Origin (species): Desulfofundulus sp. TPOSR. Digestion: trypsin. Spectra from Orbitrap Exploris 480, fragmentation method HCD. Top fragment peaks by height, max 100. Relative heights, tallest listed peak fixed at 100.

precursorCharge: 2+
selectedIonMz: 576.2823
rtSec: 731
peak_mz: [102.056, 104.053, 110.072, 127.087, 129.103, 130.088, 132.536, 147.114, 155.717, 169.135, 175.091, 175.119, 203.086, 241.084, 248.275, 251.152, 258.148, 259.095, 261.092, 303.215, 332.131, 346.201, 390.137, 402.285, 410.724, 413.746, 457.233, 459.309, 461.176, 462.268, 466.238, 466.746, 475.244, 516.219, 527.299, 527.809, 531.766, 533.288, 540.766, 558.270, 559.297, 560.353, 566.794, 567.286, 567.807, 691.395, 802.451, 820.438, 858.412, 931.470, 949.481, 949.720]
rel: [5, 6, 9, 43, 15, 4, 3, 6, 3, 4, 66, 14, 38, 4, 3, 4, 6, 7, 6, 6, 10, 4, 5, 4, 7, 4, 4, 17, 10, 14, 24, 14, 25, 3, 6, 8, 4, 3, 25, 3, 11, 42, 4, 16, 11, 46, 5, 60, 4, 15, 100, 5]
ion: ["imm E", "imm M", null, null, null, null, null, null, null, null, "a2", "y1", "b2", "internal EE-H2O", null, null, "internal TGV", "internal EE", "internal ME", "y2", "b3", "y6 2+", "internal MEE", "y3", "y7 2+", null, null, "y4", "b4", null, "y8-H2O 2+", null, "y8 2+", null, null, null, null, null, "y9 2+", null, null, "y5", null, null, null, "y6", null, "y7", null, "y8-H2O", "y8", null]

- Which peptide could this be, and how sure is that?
  - AMEEMTGVKR (prob. 99%)

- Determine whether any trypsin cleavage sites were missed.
  The enzyme failed to cut after K9, giving a count of 1.

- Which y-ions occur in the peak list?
  y1, y2, y3, y4, y5, y6, y7, y8 and y9.

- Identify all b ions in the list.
  b2, b3 and b4.